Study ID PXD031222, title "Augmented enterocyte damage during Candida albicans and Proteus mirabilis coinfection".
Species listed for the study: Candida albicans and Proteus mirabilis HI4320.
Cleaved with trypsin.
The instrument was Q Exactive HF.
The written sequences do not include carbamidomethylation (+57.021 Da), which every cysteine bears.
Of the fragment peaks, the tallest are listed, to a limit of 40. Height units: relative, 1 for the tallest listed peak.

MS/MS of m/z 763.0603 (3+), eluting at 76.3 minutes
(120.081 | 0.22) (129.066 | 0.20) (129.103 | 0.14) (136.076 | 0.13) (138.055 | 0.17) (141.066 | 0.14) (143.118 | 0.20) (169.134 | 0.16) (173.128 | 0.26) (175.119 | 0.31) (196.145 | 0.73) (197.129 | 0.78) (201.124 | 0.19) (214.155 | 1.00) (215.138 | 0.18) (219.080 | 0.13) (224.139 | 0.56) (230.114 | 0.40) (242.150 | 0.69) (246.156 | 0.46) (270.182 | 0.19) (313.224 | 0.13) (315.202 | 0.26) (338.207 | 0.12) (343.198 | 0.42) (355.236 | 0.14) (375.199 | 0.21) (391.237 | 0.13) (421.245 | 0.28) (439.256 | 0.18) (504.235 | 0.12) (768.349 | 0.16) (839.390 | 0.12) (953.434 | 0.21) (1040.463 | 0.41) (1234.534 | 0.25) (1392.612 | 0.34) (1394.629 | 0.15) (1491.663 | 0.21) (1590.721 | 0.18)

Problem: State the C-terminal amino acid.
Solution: Arginine, R.

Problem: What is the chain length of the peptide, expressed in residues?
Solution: The peptide has 22 residues.

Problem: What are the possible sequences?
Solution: QLITAGIVVSAGHSNATYEEAR [very strong]

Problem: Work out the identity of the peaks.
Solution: 175.119 y1 | 246.156 y2 | 375.199 y3 | 504.235 y4 | 768.349 y6 | 839.390 y7 | 953.434 y8 | 1040.463 y9 | 1234.534 y11 | 1392.612 y13 | 1491.663 y14 | 242.150 b2 | 355.236 b3 | 224.139 b2-18 | 338.207 b3-17 | 439.256 b4-17 | 214.155 a2 | 129.066 int. AG | 197.129 int. IT-18 | 215.138 int. IT | 230.114 int. TAG | 270.182 int. GIV | 343.198 int. ITAG | 136.076 Y immonium